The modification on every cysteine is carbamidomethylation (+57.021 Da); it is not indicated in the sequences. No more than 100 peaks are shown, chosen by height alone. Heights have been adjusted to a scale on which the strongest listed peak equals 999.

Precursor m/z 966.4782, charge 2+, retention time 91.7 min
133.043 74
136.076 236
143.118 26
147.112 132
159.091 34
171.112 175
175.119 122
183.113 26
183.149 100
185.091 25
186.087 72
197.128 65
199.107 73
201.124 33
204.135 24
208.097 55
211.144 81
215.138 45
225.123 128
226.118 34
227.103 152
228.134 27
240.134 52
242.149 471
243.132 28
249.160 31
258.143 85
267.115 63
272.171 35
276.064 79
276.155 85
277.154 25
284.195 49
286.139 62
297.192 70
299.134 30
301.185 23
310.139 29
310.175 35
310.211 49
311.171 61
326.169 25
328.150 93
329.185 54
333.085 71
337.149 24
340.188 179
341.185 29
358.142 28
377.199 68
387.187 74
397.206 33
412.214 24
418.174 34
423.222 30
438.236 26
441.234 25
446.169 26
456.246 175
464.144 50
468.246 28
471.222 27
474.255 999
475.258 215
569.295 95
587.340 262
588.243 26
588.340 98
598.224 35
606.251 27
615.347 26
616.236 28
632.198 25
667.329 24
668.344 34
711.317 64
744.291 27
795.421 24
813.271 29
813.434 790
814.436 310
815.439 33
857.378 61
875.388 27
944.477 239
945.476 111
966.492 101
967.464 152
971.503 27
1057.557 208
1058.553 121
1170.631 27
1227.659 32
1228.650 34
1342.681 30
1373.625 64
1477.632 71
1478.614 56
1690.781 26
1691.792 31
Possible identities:
- LQSTCDGILMPELPTEK (prob. 99%)
Mods: only the fixed ones; Formula: C82H138N20O29S2; Theoretical neutral mass: 1930.9380 Da; Explained intensity: 73%; Observed mass: 1930.942 Da; Residues the ladder does not order: L1-Q2, T4-C5, P11-E12
Identified fragments:
- 133.043: immonium C(cam)
- 143.118: internal GI-CO
- 147.112: y1
- 171.112: internal GI
- 183.149: internal LP-CO
- 199.107: internal PT
- 211.144: internal LP
- 215.138: internal EL-CO
- 225.123: b2-NH3
- 227.103: internal PE
- 242.149: b2
- 243.132: internal EL
- 258.143: y2-H2O
- 276.064: internal CD
- 276.155: y2
- 284.195: internal GIL
- 286.139: internal DGI
- 301.185: a3
- 310.139: internal PTE-H2O
- 311.171: b3-H2O
- 328.150: internal PTE
- 329.185: b3
- 333.085: internal CDG
- 340.188: internal PEL
- 358.142: internal MPE
- 377.199: y3
- 412.214: b4-H2O
- 441.234: internal ELPT
- 446.169: internal CDGI
- 456.246: y4-H2O
- 464.144: internal STCD
- 471.222: internal LMPE
- 474.255: y4
- 475.258: y4 M+1
- 587.340: y5
- 588.340: y5 M+1
- 667.329: internal PELPTE
- 744.291: b7-H2O
- 795.421: y7-H2O
- 813.434: y7
- 814.436: y7 M+1
- 815.439: y7 M+2
- 857.378: b8-H2O
- 875.388: b8
- 944.477: y8
- 945.476: y8 M+1
- 1057.557: y9
- 1058.553: y9 M+1
- 1170.631: y10
- 1227.659: y11
- 1342.681: y12
- 1690.781: y15
- 1691.792: y15 M+1

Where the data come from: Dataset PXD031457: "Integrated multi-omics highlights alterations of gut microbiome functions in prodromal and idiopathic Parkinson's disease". Sample conditions: organism: human gut metagenome; material: feces. enzyme=trypsin. The spectra were recorded on Q Exactive HF.